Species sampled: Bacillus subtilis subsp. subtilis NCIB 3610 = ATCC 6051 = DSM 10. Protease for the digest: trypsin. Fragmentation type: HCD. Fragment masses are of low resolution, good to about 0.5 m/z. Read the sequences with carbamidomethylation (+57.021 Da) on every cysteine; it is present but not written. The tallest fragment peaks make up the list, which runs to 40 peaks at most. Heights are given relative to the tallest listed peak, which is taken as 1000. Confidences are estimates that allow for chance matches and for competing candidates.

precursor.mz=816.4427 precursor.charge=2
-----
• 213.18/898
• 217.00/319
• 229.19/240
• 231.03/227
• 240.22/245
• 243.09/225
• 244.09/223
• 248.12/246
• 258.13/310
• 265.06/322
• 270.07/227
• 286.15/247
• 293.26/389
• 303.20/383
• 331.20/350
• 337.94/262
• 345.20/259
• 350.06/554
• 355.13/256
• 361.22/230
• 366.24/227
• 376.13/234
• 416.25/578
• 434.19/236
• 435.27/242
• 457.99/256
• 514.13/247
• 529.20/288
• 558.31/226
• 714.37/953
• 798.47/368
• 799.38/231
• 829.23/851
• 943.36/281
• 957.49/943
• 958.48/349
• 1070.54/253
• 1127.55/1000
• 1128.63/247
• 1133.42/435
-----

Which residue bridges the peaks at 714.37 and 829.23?
The two peaks differ by 114.86; this matches aspartate (D), residue mass 115.03.

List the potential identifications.
IVYEGIQDGQILQR
Match confidence: near certain
Lower-ranked matches: none close

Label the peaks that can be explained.
b2 213.18
y2-NH3 286.15
y2 303.20
b3 376.13
y3 416.25
y4 529.20
y6 714.37
y7 829.23
y8 957.49
y8+i 958.48
y9 1070.54
y10 1127.55
y10+i 1128.63

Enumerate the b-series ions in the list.
b2 and b3.

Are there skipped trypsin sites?
None present.

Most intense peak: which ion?
m/z 1127.55 is due to y10, that is, the last 10 residues (GIQDGQILQR), charge 1+.

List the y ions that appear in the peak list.
y2, y3, y4, y6, y7, y8, y9 and y10.